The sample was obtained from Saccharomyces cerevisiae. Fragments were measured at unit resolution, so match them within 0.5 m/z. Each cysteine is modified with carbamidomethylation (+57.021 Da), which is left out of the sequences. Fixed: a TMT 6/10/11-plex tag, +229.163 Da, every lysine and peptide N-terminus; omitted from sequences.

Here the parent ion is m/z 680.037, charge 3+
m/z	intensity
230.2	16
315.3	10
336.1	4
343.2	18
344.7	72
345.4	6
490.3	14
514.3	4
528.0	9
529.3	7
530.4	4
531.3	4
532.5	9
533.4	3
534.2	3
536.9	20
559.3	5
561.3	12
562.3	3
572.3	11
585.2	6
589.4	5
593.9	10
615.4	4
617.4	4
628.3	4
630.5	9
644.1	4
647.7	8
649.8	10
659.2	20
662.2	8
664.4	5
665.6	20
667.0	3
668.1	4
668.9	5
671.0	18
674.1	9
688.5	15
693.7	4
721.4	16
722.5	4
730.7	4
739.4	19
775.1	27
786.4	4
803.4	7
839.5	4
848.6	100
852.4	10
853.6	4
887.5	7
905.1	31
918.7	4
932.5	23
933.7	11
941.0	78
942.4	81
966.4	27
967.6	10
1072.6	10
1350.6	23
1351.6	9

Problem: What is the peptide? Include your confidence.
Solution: {"IFACMNPATDVGKR": "firm, 99%"}

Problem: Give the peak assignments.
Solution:
315.3: a1
343.2: b1
344.7: y4^2+
490.3: b2
514.3: y2-18
528.0: y8-18^2+
532.5: b7^2+ or y2
536.9: y8^2+
561.3: b3
562.3: b3 isotope
572.3: y3-17
589.4: y3
593.9: y9^2+
659.2: y10^2+
674.1: prec-18^3+
688.5: y4
721.4: b4
722.5: b4 isotope
739.4: y11^2+
775.1: y12^2+
786.4: y5-17
803.4: y5
839.5: y13-18^2+
848.6: y13^2+
852.4: b5
887.5: y6-17
932.5: b13^2+
966.4: b6
967.6: b6 isotope
1072.6: y8
1350.6: b10
1351.6: b10 isotope

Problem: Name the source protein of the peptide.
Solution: Midasin (MDN1, Q12019), residues 873 to 886.

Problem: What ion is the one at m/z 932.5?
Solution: That peak, m/z 932.5, is b13^2+: the first 13 residues (IFACMNPATDVGK), charge 2+.